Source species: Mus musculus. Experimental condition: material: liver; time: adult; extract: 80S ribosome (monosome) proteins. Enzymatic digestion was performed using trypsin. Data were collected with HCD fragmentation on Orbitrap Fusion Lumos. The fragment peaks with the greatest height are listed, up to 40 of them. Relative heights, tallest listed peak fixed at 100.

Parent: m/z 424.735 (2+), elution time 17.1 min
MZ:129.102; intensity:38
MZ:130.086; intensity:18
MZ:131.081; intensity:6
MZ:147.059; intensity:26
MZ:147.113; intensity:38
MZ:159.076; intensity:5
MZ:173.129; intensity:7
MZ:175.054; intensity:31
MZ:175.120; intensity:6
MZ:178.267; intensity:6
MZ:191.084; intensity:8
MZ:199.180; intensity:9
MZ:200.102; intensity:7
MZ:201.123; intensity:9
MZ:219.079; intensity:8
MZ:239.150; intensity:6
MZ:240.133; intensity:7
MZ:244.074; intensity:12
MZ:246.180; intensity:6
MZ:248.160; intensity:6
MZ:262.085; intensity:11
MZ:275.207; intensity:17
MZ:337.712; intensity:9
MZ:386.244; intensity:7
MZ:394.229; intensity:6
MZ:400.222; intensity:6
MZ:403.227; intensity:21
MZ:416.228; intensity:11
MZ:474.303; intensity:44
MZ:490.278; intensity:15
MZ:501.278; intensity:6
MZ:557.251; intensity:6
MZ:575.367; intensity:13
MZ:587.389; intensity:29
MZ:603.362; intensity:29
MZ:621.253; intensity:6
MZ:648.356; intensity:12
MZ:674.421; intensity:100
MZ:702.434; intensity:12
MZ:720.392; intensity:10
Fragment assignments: 147.113 [y1], 275.207 [y2], 474.303 [y4], 587.389 [y5], 674.421 [y6], 337.712 [y6++], 175.054 [b1], 262.085 [b2], 129.102 [y1-H2O], 130.086 [y1-NH3], 386.244 [y3-NH3], 244.074 [b2-H2O], 147.059 [a1], 173.129 [internal-SL-CO], 200.102 [internal-AQ], 201.123 [internal-SL], 400.222 [internal-SLAQ]
Match: (carb)-MSLAQKK (prob. 90%)
Theoretical neutral mass: 847.4586 Da
Intensity explained: 65%
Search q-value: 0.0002
Protein's organism: Mus musculus
Order taken from the database: A4-Q5